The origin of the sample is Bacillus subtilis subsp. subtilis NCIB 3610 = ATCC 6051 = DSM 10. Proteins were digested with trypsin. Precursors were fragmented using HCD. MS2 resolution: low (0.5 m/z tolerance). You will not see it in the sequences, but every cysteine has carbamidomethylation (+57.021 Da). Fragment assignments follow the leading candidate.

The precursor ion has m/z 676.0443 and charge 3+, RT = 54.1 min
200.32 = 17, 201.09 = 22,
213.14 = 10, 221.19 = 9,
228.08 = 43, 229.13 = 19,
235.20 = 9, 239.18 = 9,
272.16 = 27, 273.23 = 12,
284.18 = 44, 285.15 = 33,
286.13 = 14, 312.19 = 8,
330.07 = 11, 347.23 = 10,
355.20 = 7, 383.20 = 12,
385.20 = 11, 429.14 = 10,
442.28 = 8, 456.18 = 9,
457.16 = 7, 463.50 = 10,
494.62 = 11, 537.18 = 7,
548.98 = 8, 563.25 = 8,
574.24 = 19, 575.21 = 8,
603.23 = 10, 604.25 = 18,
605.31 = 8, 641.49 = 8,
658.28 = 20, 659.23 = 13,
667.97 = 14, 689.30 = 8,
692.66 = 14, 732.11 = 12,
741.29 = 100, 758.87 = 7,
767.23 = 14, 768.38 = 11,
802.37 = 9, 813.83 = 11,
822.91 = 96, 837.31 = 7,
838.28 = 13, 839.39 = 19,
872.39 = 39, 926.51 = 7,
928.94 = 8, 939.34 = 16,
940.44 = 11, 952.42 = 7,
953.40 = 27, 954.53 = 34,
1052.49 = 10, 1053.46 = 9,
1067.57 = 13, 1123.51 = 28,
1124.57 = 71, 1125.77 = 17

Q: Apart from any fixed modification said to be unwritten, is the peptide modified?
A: None to report.

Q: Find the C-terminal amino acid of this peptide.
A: K = lysine.

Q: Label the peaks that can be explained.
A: 574.24 = y5+ | 689.30 = y6+ +D | 802.37 = y7+ +L | 939.34 = y8+ +H | 1052.49 = y9+ +L | 692.66 = y12++ +TMV | 741.29 = y13++ +P | 822.91 = y14++ +Y | 872.39 = y15++ +V | 928.94 = y16++ +L | 284.18 = b3+ +GLL | 383.20 = b4+ +V | 355.20 = a4+ | 575.21 = y5+ M+1

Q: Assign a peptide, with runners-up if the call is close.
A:
1) GLLVYPTMVLHLDVGRDK 0.99

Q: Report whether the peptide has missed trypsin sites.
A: 1, namely after R16.

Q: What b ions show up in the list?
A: b3 and b4.

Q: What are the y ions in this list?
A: y5, y6, y7, y8, y9, y12, y13, y14, y15 and y16.

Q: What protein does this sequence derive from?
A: Lon protease 1 (lon1, P37945), residues 16 to 33.